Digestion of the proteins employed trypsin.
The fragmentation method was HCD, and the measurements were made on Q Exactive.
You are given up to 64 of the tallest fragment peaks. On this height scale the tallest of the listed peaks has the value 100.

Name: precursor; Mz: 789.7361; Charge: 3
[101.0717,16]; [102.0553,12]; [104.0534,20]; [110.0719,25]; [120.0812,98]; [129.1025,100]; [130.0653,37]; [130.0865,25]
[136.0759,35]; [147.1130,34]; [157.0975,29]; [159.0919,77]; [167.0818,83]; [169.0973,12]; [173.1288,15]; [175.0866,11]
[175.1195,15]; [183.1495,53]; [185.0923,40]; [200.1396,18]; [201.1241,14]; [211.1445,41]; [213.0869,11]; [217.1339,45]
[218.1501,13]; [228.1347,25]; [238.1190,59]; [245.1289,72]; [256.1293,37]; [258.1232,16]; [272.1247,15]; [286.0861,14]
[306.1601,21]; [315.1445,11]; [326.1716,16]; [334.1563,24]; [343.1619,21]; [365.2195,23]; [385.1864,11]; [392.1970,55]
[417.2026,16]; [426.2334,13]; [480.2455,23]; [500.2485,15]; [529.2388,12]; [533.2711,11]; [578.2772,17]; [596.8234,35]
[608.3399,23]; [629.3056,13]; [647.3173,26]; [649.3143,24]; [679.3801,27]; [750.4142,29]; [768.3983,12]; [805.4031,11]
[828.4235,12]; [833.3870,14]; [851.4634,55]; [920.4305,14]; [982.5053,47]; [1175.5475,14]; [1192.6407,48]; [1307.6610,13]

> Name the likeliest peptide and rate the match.
PSAPFFWAGVDPLMTAAKDFAK - high

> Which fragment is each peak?
147.1130: y1; 218.1501: y2; 365.2195: y3; 480.2455: y4; 608.3399: y5; 679.3801: y6; 750.4142: y7; 851.4634: y8; 426.2334: y8++; 982.5053: y9; 1192.6407: y11; 596.8234: y11++; 1307.6610: y12; 185.0923: b2; 256.1293: b3; 500.2485: b5; 647.3173: b6; 1175.5475: b11; 129.1025: y1-H2O; 130.0865: y1-NH3; 200.1396: y2-H2O; 201.1241: y2-NH3; 167.0818: b2-H2O; 238.1190: b3-H2O; 629.3056: b6-H2O; 157.0975: a2; 228.1347: a3; 169.0973: internal AP; 183.1495: internal PL-CO; 211.1445: internal PL; 213.0869: internal DP; 217.1339: internal PF-CO; 245.1289: internal PF; 258.1232: internal WA; 272.1247: internal GVD; 306.1601: internal FW-CO; 315.1445: internal WAG; 326.1716: internal DPL; 334.1563: internal FW; 343.1619: internal AGVD; 392.1970: internal PFF; 578.2772: internal PFFW; 649.3143: internal PFFWA; 104.0534: M immonium; 120.0812: F immonium; 159.0919: W immonium

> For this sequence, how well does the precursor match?
The calculated m/z is 789.7329, so the error is +4.0 ppm.

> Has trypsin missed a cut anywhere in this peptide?
1, C-terminal to K18.

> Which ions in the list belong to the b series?
b2, b3, b5, b6 and b11.